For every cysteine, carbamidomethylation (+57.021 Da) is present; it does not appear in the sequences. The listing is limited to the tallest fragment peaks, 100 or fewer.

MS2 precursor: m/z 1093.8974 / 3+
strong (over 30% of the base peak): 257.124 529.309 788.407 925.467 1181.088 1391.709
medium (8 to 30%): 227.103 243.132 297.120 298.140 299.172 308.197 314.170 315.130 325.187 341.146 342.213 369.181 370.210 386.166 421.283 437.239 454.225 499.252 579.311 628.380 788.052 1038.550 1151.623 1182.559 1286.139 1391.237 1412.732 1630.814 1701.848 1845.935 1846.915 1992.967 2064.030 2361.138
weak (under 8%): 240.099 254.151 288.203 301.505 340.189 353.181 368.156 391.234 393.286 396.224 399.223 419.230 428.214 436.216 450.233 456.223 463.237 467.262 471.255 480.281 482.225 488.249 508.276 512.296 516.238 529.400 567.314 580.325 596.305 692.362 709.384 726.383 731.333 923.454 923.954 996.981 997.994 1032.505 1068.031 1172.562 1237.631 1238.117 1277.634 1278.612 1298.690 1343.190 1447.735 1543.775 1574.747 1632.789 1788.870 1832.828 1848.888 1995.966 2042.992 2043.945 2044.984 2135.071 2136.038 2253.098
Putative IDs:
* ANALEPLPLPEAAFGSASMNFLLHCVPGSIR: 99%
PTMs: only the fixed ones; Chemical formula: C147H231N39O42S2; Mass error: +3.8 ppm; Matched intensity: 72%; Bond coverage: 24 of 30; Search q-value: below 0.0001; Measured neutral mass: 3278.670 Da; Residues the ladder does not order: A1-A3, P10-E11, P27-S29, I30-R31
Matched peaks:
227.103 internal EP
240.099 b3-NH3
243.132 internal LE
254.151 internal VPG
257.124 b3
288.203 y2
298.140 internal PEA
299.172 internal NAL
308.197 internal PLP
314.170 internal ALE
340.189 internal LEP
342.213 a4
353.181 b4-NH3
370.210 b4
421.283 internal PLPL
428.214 internal NALE
437.239 internal EPLP
454.225 y8-H2O++
463.237 y8++
471.255 a5
482.225 b5-NH3
499.252 b5
508.276 internal PLPEA
529.309 y5
567.314 y10-H2O++
579.311 internal PLPEAA
596.305 b6
628.380 y6
692.362 b7-NH3
709.384 b7
788.407 y7
923.454 y17++
923.954 y17++ iso1
925.467 y8
996.981 y18++
1032.505 y19++
1038.550 y9
1068.031 y20++
1151.623 y10
1172.562 y22-NH3++
1181.088 y22++
1237.631 y23++
1238.117 b24-NH3++
1277.634 y24-NH3++
1286.139 y24++
1298.690 y11
1391.237 y26++
1412.732 y12
1543.775 y13
1630.814 y14
1701.848 y15
1788.870 y16
1845.935 y17
1992.967 y18
2064.030 y19
2135.071 y20
2361.138 y22

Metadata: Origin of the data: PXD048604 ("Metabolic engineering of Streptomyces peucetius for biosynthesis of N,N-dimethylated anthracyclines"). The sample originates from Streptomyces peucetius subsp. caesius. The protease here was trypsin. The fragmentation method was HCD, and the measurements were made on Q Exactive HF.